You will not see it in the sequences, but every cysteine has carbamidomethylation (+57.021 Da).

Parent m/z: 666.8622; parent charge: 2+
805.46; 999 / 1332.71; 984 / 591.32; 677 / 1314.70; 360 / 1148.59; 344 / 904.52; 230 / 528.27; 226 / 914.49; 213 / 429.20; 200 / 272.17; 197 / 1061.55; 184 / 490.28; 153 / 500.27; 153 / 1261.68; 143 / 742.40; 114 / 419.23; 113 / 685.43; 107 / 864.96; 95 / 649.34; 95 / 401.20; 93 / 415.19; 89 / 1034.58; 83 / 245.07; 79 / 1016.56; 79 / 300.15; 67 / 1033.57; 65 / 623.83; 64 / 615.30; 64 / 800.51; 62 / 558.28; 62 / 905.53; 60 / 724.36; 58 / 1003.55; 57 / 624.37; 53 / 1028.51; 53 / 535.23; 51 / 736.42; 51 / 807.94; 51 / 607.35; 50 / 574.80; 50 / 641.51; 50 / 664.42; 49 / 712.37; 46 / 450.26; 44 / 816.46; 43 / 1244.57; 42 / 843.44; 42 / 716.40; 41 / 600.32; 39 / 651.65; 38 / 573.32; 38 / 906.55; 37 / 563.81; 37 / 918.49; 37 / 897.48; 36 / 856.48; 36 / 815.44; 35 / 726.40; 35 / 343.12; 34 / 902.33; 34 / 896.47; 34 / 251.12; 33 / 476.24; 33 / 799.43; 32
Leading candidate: ALDEVK[hydroxyisobutyryl]TAFPR
Estimated probability: 90%
Modified residues: hydroxyisobutyrylation on K6 | Monoisotopic mass: 1331.7085 Da | Error: +1.0 ppm | Bonds covered: 9 of 10 | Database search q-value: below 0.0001 | Protein match: BH3-interacting domain death agonist (Bid, P70444) | Position in protein: 130-140 | Species: Mus musculus | Measured neutral mass: 1331.710 Da | Order taken from the database: P10-R11
Fragment ions:
805.46; 999 [y6] / 1332.71; 984 [parent] / 591.32; 677 [y5] / 1314.70; 360 [?] / 1148.59; 344 [y9] / 904.52; 230 [y7] / 528.27; 226 [b5] / 914.49; 213 [b8] / 429.20; 200 [b4] / 272.17; 197 [y2] / 1061.55; 184 [b9] / 490.28; 153 [y4] / 500.27; 153 [a5] / 1261.68; 143 [y10] / 742.40; 114 [b6] / 419.23; 113 [y3] / 685.43; 107 [?] / 864.96; 95 [?] / 649.34; 95 [?] / 401.20; 93 [a4] / 415.19; 89 [?] / 1034.58; 83 [?] / 245.07; 79 [?] / 1016.56; 79 [y8-NH3] / 300.15; 67 [b3] / 1033.57; 65 [y8] / 623.83; 64 [?] / 615.30; 64 [?] / 800.51; 62 [?] / 558.28; 62 [?] / 905.53; 60 [?] / 724.36; 58 [?] / 1003.55; 57 [?] / 624.37; 53 [?] / 1028.51; 53 [?] / 535.23; 51 [?] / 736.42; 51 [?] / 807.94; 51 [?] / 607.35; 50 [?] / 574.80; 50 [y9++] / 641.51; 50 [?] / 664.42; 49 [?] / 712.37; 46 [?] / 450.26; 44 [?] / 816.46; 43 [?] / 1244.57; 42 [?] / 843.44; 42 [b7] / 716.40; 41 [?] / 600.32; 39 [?] / 651.65; 38 [?] / 573.32; 38 [y5-H2O] / 906.55; 37 [?] / 563.81; 37 [?] / 918.49; 37 [?] / 897.48; 36 [b8-H2O iso1] / 856.48; 36 [?] / 815.44; 35 [?] / 726.40; 35 [?] / 343.12; 34 [?] / 902.33; 34 [?] / 896.47; 34 [b8-H2O] / 251.12; 33 [?] / 476.24; 33 [?] / 799.43; 32 [?]

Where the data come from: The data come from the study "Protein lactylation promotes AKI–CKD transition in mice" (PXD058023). This one is from Mus musculus. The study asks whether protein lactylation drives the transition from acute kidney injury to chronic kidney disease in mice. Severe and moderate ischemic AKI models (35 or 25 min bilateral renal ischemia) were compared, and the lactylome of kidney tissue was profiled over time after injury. Sample details: material: kidney. The proteins underwent trypsin digestion. Analysis was carried out on timsTOF Pro. Charge deconvolution was applied to those fragments whose charge was readable.